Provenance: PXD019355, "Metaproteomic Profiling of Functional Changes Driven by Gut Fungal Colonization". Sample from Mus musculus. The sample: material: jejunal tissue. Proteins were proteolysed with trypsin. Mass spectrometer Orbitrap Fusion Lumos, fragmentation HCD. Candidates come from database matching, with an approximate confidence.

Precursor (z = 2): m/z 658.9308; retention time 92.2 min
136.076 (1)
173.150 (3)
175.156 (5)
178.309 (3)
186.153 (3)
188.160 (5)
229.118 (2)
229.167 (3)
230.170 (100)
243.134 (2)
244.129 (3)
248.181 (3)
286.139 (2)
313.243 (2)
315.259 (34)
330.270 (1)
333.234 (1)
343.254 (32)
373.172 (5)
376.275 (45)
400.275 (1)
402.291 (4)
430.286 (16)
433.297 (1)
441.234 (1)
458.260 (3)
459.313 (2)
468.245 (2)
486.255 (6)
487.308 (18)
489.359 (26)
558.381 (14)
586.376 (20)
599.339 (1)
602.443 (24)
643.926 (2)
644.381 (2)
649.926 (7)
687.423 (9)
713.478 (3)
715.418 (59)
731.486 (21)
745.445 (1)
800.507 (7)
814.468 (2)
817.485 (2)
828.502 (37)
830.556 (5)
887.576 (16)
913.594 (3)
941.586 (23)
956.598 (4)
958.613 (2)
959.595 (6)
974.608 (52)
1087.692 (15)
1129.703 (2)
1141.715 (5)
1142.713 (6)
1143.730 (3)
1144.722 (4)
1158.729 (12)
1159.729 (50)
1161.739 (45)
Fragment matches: y1 +K(tmt) 376.275, y2 +L 489.359, y3 +L 602.443, y4 +E 731.486, y5 +V 830.556, y6 +G 887.576, y7 +S 974.608, b1 +(tmt)-I 343.254, b2 +S 430.286, b3 +G 487.308, b4 +V 586.376, b5 +E 715.418, b6 +L 828.502, b7 +L 941.586, y4-18 713.478, y7-18 956.598, a1 315.259, a2 402.291, a3 459.313, a4 558.381, a5 687.423, a6 800.507, a7 913.594, precursor-18(2+) 649.926, int(VE) 229.118, int(EL) 243.134, int(SGV) 244.129, int(GVE) 286.139, int(SGVE) 373.172, cleaved tag 230.170
Candidate: (tmt)-ISGVELLK(tmt) (firm)
Calculated mass: 1315.8481 Da | Mass error: -0.8 ppm | Matched intensity: 74% | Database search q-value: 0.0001 | Taxon: Mus musculus | Order not fixed by the main ion series: none